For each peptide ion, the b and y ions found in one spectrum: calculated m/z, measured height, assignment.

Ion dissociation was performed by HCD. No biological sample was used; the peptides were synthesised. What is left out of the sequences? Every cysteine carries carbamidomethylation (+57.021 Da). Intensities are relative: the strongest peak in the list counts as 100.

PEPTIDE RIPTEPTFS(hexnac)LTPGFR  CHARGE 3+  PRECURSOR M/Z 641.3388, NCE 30
* 175.12 | 30 (y1)
* 238.63 | 13 (y4^2)
* 270.19 | 14 (b2)
* 398.22 | 8 (b7^2)
* 476.26 | 98 (y4)
* 577.31 | 72 (y5)
* 597.34 | 100 (b5)
* 690.39 | 49 (y6)
* 795.44 | 35 (b7)
* 942.50 | 11 (b8)

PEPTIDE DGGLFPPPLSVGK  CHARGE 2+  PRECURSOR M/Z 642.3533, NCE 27
* 230.08 | 20 (b3)
* 343.16 | 27 (b4)
* 349.22 | 1 (y7^2)
* 397.74 | 10 (y8^2)
* 471.28 | 6 (y9^2)
* 490.23 | 11 (b5)
* 600.37 | 2 (y6)
* 697.42 | 12 (y7)
* 794.48 | 100 (y8)
* 941.55 | 27 (y9)

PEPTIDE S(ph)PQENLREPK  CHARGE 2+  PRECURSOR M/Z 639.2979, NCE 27
* 147.11 | 1 (y1)
* 244.17 | 26 (y2)
* 373.21 | 1 (y3)
* 393.12 | 3 (b3)
* 443.24 | 1 (y7^2)
* 507.27 | 22 (y8^2)
* 522.16 | 2 (b4)
* 529.31 | 4 (y4)
* 555.80 | 100 (y9^2)
* 642.39 | 3 (y5)
* 756.44 | 8 (y6)
* 885.48 | 23 (y7)
* 1013.54 | 2 (y8)
* 1034.43 | 9 (b8)

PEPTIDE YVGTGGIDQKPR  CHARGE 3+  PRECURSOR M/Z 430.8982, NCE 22
* 263.14 | 11 (b2)
* 272.17 | 2 (y2)
* 435.74 | 6 (y8^2)
* 486.27 | 4 (y9^2)
* 514.78 | 100 (y10^2)
* 528.33 | 2 (y4)
* 564.31 | 11 (y11^2)
* 643.35 | 2 (y5)

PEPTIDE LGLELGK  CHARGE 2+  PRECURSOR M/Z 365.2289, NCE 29
* 147.11 | 6 (y1)
* 171.11 | 22 (b2)
* 204.13 | 32 (y2)
* 317.22 | 34 (y3)
* 413.24 | 2 (b4)
* 446.26 | 16 (y4)
* 559.34 | 19 (y5)
* 616.37 | 100 (y6)